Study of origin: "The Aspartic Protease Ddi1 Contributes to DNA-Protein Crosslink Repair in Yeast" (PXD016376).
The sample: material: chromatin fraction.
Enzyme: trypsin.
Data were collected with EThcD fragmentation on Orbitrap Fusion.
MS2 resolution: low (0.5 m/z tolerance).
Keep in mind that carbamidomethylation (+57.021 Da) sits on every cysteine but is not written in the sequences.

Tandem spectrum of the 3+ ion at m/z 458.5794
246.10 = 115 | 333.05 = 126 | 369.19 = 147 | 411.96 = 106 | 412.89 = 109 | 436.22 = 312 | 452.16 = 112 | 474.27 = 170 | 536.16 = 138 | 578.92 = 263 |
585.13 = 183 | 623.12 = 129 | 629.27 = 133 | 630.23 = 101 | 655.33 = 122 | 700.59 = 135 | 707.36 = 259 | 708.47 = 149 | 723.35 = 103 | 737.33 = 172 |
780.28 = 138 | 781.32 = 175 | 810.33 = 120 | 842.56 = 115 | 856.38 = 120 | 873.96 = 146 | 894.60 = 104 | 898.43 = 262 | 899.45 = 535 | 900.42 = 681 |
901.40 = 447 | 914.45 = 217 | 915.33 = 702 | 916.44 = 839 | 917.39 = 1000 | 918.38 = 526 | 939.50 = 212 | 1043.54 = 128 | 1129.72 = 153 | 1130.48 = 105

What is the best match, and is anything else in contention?
VLMLHGFVQSDK
Certainty: 0.95
Could also be: none

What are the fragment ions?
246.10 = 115 [z2] | 333.05 = 126 [z3] | 369.19 = 147 [n/a] | 411.96 = 106 [n/a] | 412.89 = 109 [n/a] | 436.22 = 312 [n/a] | 452.16 = 112 [n/a] | 474.27 = 170 [c4] | 536.16 = 138 [n/a] | 578.92 = 263 [n/a] |
585.13 = 183 [n/a] | 623.12 = 129 [n/a] | 629.27 = 133 [n/a] | 630.23 = 101 [n/a] | 655.33 = 122 [n/a] | 700.59 = 135 [n/a] | 707.36 = 259 [z6] | 708.47 = 149 [n/a] | 723.35 = 103 [y6] | 737.33 = 172 [n/a] |
780.28 = 138 [y7] | 781.32 = 175 [n/a] | 810.33 = 120 [n/a] | 842.56 = 115 [n/a] | 856.38 = 120 [n/a] | 873.96 = 146 [n/a] | 894.60 = 104 [n/a] | 898.43 = 262 [n/a] | 899.45 = 535 [n/a] | 900.42 = 681 [y8-NH3] |
901.40 = 447 [n/a] | 914.45 = 217 [c8] | 915.33 = 702 [n/a] | 916.44 = 839 [n/a] | 917.39 = 1000 [y8] | 918.38 = 526 [n/a] | 939.50 = 212 [n/a] | 1043.54 = 128 [n/a] | 1129.72 = 153 [c10] | 1130.48 = 105 [n/a]

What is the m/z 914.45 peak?
The peak at m/z 914.45 belongs to c8, i.e. the first 8 residues (VLMLHGFV), charge 1+.